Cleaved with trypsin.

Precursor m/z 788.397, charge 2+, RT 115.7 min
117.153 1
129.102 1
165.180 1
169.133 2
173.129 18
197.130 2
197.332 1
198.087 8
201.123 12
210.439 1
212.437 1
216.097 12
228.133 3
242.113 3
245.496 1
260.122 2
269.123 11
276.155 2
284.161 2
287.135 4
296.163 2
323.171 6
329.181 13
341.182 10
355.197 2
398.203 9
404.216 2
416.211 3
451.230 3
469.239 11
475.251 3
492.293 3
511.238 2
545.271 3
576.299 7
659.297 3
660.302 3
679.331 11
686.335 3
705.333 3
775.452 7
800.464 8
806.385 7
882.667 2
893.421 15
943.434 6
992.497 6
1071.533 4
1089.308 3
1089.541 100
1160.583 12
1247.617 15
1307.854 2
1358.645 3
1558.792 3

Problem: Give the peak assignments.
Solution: y(2) (276.155) | y(3) (404.216) | y(4) (475.251) | y(5) (576.299) | y(6) (705.333) | y(7) (806.385) | y(8) (893.421) | y(9) (992.497) | y(10) (1089.541) | y(10)++ (545.271) | y(11) (1160.583) | y(12) (1247.617) | b(2) (201.123) | b(3) (329.181) | b(4) (416.211) | y(1)-H2O (129.102) | y(10)-H2O (1071.533) | y(13)-NH3 (1358.645) | y(13)-H2O++ (679.331) | b(4)-H2O (398.203) | b(5)-H2O (469.239) | a(2) (173.129) | int. PV-CO (169.133) | int. PV (197.130) | int. QS-H2O (198.087) | int. QS (216.097) | int. VQ (228.133) | int. QSA-H2O (269.123) | int. PVS (284.161) | int. QSA (287.135) | int. SAPV (355.197)

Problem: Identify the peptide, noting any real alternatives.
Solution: TVQSAPVSTETAQEK (99%)

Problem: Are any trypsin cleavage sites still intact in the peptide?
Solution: No.

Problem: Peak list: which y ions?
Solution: y2, y3, y4, y5, y6, y7, y8, y9, y10, y11 and y12.